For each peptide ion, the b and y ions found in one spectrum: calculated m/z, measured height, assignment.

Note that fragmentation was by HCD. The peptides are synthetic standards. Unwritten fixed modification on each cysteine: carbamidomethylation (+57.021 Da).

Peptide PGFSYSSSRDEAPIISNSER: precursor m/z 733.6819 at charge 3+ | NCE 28
155.081 : 346 b2
175.119 : 135 y1
302.150 : 235 b3
389.182 : 207 b4
458.248 : 471 y8 2+
592.269 : 361 y5
607.260 : 185 b11 2+
642.778 : 357 b12 2+
691.305 : 199 b13 2+
705.353 : 681 y6
747.847 : 162 b14 2+
780.884 : 227 y14 2+
818.437 : 181 y7
824.400 : 468 y15 2+
905.932 : 999 y16 2+
915.489 : 380 y8
949.448 : 662 y17 2+
1022.982 : 372 y18 2+
1051.493 : 661 y19 2+
1284.549 : 266 b12

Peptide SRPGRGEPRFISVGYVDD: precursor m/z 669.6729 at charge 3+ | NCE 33
134.045 : 320 y1
244.140 : 203 b2
249.072 : 999 y2
277.662 : 111 b5 2+
306.172 : 26 b6 2+
348.140 : 135 y3
370.694 : 843 b7 2+
398.215 : 22 b4
497.270 : 99 b9 2+
511.203 : 21 y4
570.805 : 44 b10 2+
611.337 : 30 b6
627.347 : 85 b11 2+
720.397 : 86 b13 2+
748.908 : 749 b14 2+
830.439 : 998 b15 2+
879.974 : 220 b16 2+
882.439 : 259 y16 2+
937.487 : 63 b17 2+
1267.632 : 140 y11

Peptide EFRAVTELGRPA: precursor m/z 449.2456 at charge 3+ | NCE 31
172.108 : 19 y3 2+
187.108 : 170 y2
252.632 : 4 b4 2+
257.161 : 49 y5 2+
277.118 : 3 b2
302.166 : 7 b5 2+
321.682 : 4 y6 2+
343.209 : 31 y3
352.690 : 4 b6 2+
372.206 : 6 y7 2+
400.230 : 999 y4
433.219 : 48 b3
457.259 : 7 y9 2+
504.257 : 101 b4
513.314 : 797 y5
535.309 : 40 y10 2+
580.315 : 6 b10 2+
603.325 : 188 b5
608.844 : 52 y11 2+
642.357 : 377 y6
704.373 : 116 b6
743.405 : 157 y7
833.415 : 263 b7

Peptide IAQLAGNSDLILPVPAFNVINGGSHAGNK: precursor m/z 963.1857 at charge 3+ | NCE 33
147.113 : 32 y1
185.128 : 334 b2
261.156 : 36 y2
313.187 : 999 b3
318.177 : 99 y3
389.214 : 145 y4
426.271 : 172 b4
477.741 : 19 y10 2+
497.308 : 154 b5
526.273 : 78 y5
527.275 : 44 y11 2+
554.330 : 38 b6
584.297 : 39 y12 2+
613.305 : 97 y6
657.831 : 89 y13 2+
668.373 : 90 b7
693.350 : 22 y14 2+
727.348 : 242 y8
741.876 : 820 y15 2+
755.405 : 37 b8
791.410 : 38 y16 2+
839.937 : 196 y17 2+
841.391 : 405 y9
870.432 : 158 b9
896.479 : 211 y18 2+
954.475 : 459 y10
983.516 : 229 b10
1009.563 : 31 y20 2+
1053.544 : 115 y11
1096.600 : 161 b11
1167.587 : 175 y12
1209.684 : 78 b12
1314.655 : 102 y13
1385.692 : 52 y14
1482.745 : 637 y15
1581.813 : 31 y16
1678.866 : 389 y17
1791.950 : 67 y18

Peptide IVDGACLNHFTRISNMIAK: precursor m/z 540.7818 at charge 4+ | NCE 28
147.113 : 85 y1
213.160 : 131 b2
218.150 : 51 y2
517.295 : 34 y9 2+
568.961 : 79 y14 3+
590.829 : 25 y10 2+
592.640 : 47 y15 3+
611.647 : 269 y16 3+
649.989 : 999 y17 3+
659.358 : 69 y11 2+
683.012 : 230 y18 3+
716.380 : 117 y12 2+
772.922 : 104 y13 2+
852.937 : 153 y14 2+
888.456 : 30 y15 2+
915.443 : 11 b16 2+
916.967 : 42 y16 2+
974.480 : 44 y17 2+

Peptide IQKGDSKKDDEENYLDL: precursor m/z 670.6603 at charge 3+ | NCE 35
132.102 : 723 y1
242.150 : 674 b2
247.129 : 999 y2
360.213 : 19 y3
370.245 : 34 b3
427.266 : 38 b4
542.293 : 145 b5
558.288 : 49 b10 2+
622.810 : 66 b11 2+
629.325 : 24 b6
687.331 : 137 b12 2+
744.352 : 572 b13 2+
757.420 : 38 b7
825.884 : 267 b14 2+
882.426 : 51 b15 2+
885.515 : 31 b8
939.939 : 40 b16 2+
1000.542 : 22 b9
1115.569 : 36 b10
1244.612 : 33 b11
1373.654 : 19 b12

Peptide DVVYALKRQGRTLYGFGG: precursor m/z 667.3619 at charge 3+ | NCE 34
133.061 : 155 y2
215.103 : 420 b2
280.129 : 38 y3
314.171 : 97 b3
477.234 : 12 b4
500.214 : 11 y5
548.271 : 8 b5
606.318 : 30 y11 2+
643.870 : 12 b11 2+
661.356 : 14 b6
670.365 : 53 y12 2+
726.907 : 102 y13 2+
762.426 : 389 y14 2+
832.468 : 15 b14 2+
843.957 : 999 y15 2+
860.978 : 135 b15 2+
870.447 : 9 y8
893.492 : 909 y16 2+
927.468 : 19 y9
934.513 : 38 b16 2+
1055.527 : 23 y10

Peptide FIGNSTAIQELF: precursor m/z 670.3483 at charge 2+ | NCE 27
166.086 : 999 y1
261.160 : 50 b2
279.170 : 376 y2
318.181 : 58 b3
408.213 : 50 y3
519.256 : 58 b5
691.341 : 143 b7
804.425 : 174 b8
932.484 : 163 b9
1061.526 : 568 b10

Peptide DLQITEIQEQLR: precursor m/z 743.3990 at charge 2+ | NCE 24
175.119 : 81 y1
229.118 : 152 b2
288.203 : 58 y2
357.177 : 626 b3
416.262 : 90 y3
470.261 : 178 b4
545.304 : 152 y4
571.309 : 54 b5
629.344 : 129 y10 2+
673.363 : 284 y5
700.351 : 26 b6
786.447 : 320 y6
813.435 : 78 b7
915.489 : 307 y7
1016.537 : 999 y8
1129.621 : 415 y9
1257.680 : 30 y10
1311.679 : 26 b11

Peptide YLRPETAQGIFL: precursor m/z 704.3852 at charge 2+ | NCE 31
132.102 : 42 y1
277.155 : 16 b2
279.170 : 755 y2
416.222 : 28 b7 2+
433.256 : 104 b3
480.251 : 104 b8 2+
508.762 : 337 b9 2+
565.304 : 97 b10 2+
638.838 : 14 b11 2+
659.351 : 51 b5
760.399 : 52 b6
831.436 : 154 b7
959.495 : 208 b8
1016.516 : 999 b9
1129.600 : 747 b10
1131.616 : 27 y10
1276.668 : 36 b11

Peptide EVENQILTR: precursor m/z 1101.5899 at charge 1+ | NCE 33
175.119 : 717 y1
229.118 : 85 b2
276.167 : 116 y2
358.161 : 132 b3
389.251 : 165 y3
472.204 : 153 b4
502.335 : 160 y4
600.262 : 818 b5
630.393 : 140 y5
713.346 : 384 b6
744.436 : 999 y6
826.430 : 104 b7
972.547 : 450 y8

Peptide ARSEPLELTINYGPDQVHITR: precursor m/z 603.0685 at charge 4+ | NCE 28
175.119 : 55 y1
271.140 : 82 b5 2+
276.167 : 109 y2
327.682 : 40 b6 2+
377.222 : 22 y6 2+
389.251 : 81 y3
392.203 : 230 b7 2+
434.735 : 26 y7 2+
444.220 : 100 b4
448.745 : 228 b8 2+
471.581 : 41 y12 3+
483.262 : 296 y8 2+
499.269 : 306 b9 2+
505.263 : 23 y13 3+
511.773 : 887 y9 2+
526.310 : 185 y4
541.273 : 89 b5
542.958 : 17 y14 3+
555.811 : 21 b10 2+
593.304 : 610 y10 2+
612.833 : 27 b11 2+
625.378 : 70 y5
650.326 : 999 y11 2+
654.357 : 224 b6
694.364 : 71 b12 2+
706.868 : 287 y12 2+
753.437 : 48 y6
757.392 : 191 y13 2+
783.400 : 600 b7
813.934 : 76 y14 2+
868.464 : 49 y7
878.455 : 30 y15 2+
896.484 : 219 b8
965.516 : 103 y8
997.531 : 219 b9
1022.538 : 199 y9
1110.615 : 27 b10
1185.601 : 36 y10
1224.658 : 27 b11